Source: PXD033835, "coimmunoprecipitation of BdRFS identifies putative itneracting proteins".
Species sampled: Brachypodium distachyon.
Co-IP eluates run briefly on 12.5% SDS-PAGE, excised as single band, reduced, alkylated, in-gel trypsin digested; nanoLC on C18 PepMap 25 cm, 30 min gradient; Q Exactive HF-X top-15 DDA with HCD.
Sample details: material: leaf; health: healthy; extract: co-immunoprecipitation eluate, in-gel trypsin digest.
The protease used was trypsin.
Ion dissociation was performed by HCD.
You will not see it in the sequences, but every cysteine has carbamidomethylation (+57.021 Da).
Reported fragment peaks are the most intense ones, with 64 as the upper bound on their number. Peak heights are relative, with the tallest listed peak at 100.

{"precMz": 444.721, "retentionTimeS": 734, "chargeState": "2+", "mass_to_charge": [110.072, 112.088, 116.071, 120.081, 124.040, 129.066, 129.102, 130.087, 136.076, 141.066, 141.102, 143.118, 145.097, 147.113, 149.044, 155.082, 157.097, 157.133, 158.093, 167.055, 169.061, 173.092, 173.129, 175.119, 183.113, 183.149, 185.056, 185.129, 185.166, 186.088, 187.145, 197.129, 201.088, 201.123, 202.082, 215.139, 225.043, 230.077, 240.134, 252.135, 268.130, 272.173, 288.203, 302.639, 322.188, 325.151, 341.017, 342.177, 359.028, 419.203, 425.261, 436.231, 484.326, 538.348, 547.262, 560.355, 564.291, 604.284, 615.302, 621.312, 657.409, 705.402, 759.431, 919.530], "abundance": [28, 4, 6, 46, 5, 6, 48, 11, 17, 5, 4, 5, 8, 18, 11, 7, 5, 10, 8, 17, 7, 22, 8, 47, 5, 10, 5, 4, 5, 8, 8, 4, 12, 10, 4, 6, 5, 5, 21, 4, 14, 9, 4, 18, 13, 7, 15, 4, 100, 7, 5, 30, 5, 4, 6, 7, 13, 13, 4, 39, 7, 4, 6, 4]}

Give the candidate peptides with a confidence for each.
(-17.03)-QGVGQNFR - 99%

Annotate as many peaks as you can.
y1 = 175.119; imm. F = 120.081; y5 = 621.312; y3 = 436.231; a3 = 240.134; b3 = 268.130; y4 = 564.291; y5-NH3 = 604.284; y2 = 322.188; y1-NH3 = 158.093; b4 = 325.151; b2 = 169.061; y3-NH3 = 419.203; y4-NH3 = 547.262; a2 = 141.066; int GVGQ = 342.177; imm. R-NH3 = 112.088

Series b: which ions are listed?
b2, b3 and b4.